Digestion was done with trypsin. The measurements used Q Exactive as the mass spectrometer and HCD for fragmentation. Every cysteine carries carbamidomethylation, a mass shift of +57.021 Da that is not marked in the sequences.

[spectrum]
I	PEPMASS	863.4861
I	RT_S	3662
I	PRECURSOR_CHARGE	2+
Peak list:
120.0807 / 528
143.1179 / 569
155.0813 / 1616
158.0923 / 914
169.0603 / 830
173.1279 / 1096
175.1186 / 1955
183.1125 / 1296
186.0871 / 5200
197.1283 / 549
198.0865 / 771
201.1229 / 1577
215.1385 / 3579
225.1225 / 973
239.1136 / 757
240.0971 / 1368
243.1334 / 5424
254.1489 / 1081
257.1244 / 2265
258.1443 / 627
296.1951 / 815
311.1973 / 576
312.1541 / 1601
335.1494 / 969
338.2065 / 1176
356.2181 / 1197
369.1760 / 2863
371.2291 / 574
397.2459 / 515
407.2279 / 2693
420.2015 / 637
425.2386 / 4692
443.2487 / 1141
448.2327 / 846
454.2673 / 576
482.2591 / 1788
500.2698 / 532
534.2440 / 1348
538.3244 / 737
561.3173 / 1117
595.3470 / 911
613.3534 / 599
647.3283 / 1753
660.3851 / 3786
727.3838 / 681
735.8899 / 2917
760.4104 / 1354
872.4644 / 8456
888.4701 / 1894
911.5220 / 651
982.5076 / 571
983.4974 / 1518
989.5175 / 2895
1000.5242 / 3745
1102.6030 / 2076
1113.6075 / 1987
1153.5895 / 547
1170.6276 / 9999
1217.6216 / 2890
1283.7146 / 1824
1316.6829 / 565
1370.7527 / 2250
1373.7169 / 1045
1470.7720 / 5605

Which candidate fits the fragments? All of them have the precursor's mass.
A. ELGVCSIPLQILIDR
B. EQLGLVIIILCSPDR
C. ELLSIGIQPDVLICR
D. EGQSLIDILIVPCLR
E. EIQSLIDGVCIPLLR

Option C, ELLSIGIQPDVLICR.

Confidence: high
Explained peaks: y1-NH3 158.0923, internal LS-CO 173.1279, y1 175.1186, internal LS-H2O 183.1125, internal LS 201.1229, a2 215.1385, b2-H2O 225.1225, b2 243.1334, internal SIG 258.1443, internal PDV 312.1541, y2 335.1494, b3-H2O 338.2065, b3 356.2181, internal LSIG 371.2291, b4-H2O 425.2386, b4 443.2487, y3 448.2327, b5-H2O 538.3244, y4 561.3173, b6-H2O 595.3470, b6 613.3534, y5 660.3851, y7 872.4644, y8-H2O 982.5076, y8-NH3 983.4974, y8 1000.5242, y9 1113.6075, y10 1170.6276, y11 1283.7146, y12 1370.7527